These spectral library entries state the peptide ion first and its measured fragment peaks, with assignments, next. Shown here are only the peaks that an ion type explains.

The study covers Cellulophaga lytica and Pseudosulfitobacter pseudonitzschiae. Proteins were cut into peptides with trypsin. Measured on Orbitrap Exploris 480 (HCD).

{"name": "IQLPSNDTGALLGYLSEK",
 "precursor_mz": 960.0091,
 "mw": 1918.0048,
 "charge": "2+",
 "msms": [[129.10, 12, "y1-H2O"], [136.08, 17, "Imm-Y"], [225.12, 10, "b2-NH3"], [242.15, 100, "b2"], [249.16, 18, "int(YL-CO)"], [277.16, 8, "int(YL)"], [355.23, 21, "b3"], [363.19, 12, "y3"], [414.16, 8, "int(PSND)"], [476.27, 8, "y4"], [696.36, 22, "y6"], [774.39, 9, "y15-NH3^2+"], [782.90, 40, "y15^2+"], [809.44, 11, "y7"], [839.45, 25, "y16^2+"], [839.94, 35, "y16^2+ 13C"], [869.42, 7, "b8"], [922.52, 9, "y8"], [1050.58, 13, "y10"], [1151.64, 13, "y11"], [1266.65, 8, "y12"], [1467.72, 7, "y14"], [1564.79, 44, "y15"]]}
Confidence: 99%

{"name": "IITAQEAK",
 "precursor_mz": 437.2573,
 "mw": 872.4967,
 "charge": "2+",
 "msms": [[101.07, 7, "Imm-Q"], [129.10, 76, "y1-H2O"], [130.09, 15, "y1-NH3"], [147.11, 25, "y1"], [199.18, 63, "a2"], [201.12, 13, "y2-NH3"], [227.18, 13, "b2"], [347.19, 8, "y3"], [647.33, 100, "y6"], [760.41, 26, "y7"]]}
Confidence: 95%

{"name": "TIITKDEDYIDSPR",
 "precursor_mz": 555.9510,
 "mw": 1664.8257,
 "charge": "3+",
 "msms": [[136.08, 13, "Imm-Y"], [175.12, 7, "y1"], [187.14, 100, "a2"], [215.14, 24, "b2"], [230.15, 8, "int(TK)"], [285.16, 21, "y5-H2O^2+"], [359.20, 28, "y3"], [474.23, 45, "y4"], [587.31, 21, "y5"], [619.29, 32, "y10^2+"], [669.81, 28, "y11^2+"], [717.35, 6, "y12-H2O^2+"], [726.35, 39, "y12^2+"], [750.38, 14, "y6"], [865.40, 14, "y7"], [916.47, 10, "b8"], [994.45, 9, "y8"], [1109.47, 32, "y9"], [1237.58, 9, "y10"]]}
Confidence: 99%

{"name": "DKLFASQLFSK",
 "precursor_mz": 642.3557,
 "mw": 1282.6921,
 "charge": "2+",
 "msms": [[120.08, 14, "Imm-F"], [129.10, 68, "y1-H2O"], [130.09, 5, "y1-NH3"], [147.11, 10, "y1"], [226.12, 37, "b2-H2O"], [234.15, 14, "y2"], [244.13, 35, "b2"], [329.22, 6, "a3"], [339.20, 27, "b3-H2O"], [340.19, 6, "b3-NH3"], [357.21, 30, "b3"], [381.21, 14, "y3"], [476.29, 5, "y4-H2O"], [494.30, 10, "y4"], [504.28, 8, "b4"], [575.32, 4, "b5"], [584.84, 8, "y10^2+"], [622.36, 5, "y5"], [633.35, 6, "parent-H2O^2+"], [709.39, 26, "y6"], [780.43, 49, "y7"], [790.41, 5, "b7"], [903.49, 5, "b8"], [927.49, 100, "y8"], [1040.58, 60, "y9"]]}
Confidence: 99%

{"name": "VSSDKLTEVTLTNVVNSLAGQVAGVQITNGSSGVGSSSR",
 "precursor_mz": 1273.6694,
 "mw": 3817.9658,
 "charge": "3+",
 "msms": [[175.12, 19, "y1"], [436.21, 24, "y4"], [493.24, 100, "y5"], [592.30, 23, "y6"], [630.34, 22, "b6"], [649.32, 28, "y7"], [731.40, 24, "b7"], [736.36, 31, "y8"], [860.44, 26, "b8"], [880.40, 52, "y10"], [942.51, 17, "b18-NH3^2+"], [959.51, 41, "b9"], [994.47, 48, "y11"], [1060.55, 32, "b10"], [1095.50, 95, "y12"], [1155.63, 25, "b11-H2O"], [1173.65, 20, "b11"], [1208.59, 41, "y13"], [1209.60, 46, "y13 13C"], [1336.64, 88, "y14"], [1492.75, 48, "y16"], [1493.76, 70, "y16 13C"], [1563.78, 38, "y17"]]}
Confidence: 99%

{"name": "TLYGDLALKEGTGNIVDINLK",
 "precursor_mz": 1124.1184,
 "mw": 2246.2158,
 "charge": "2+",
 "msms": [[129.10, 25, "y1-H2O"], [147.11, 24, "y1"], [187.14, 35, "a2"], [215.14, 34, "b2"], [260.20, 33, "y2"], [336.12, 23, "int(YGD)"], [374.24, 87, "y3"], [487.32, 100, "y4"], [532.24, 24, "b5-H2O"], [550.25, 37, "b5"], [602.35, 67, "y5"], [645.33, 27, "b6-H2O"], [663.34, 27, "b6"], [701.42, 40, "y6"], [716.36, 49, "b7-H2O"], [734.37, 45, "b7"], [829.45, 24, "b8-H2O"], [847.46, 34, "b8"], [849.50, 31, "y16^2+"], [985.56, 34, "y9"], [1017.05, 51, "y19^2+"], [1104.60, 51, "b10"], [1115.61, 81, "parent-NH3^2+"], [1143.64, 78, "y11"], [1272.68, 86, "y12"], [1400.78, 78, "y13"], [1513.87, 43, "y14"], [1760.90, 26, "b17"]]}
Confidence: 99%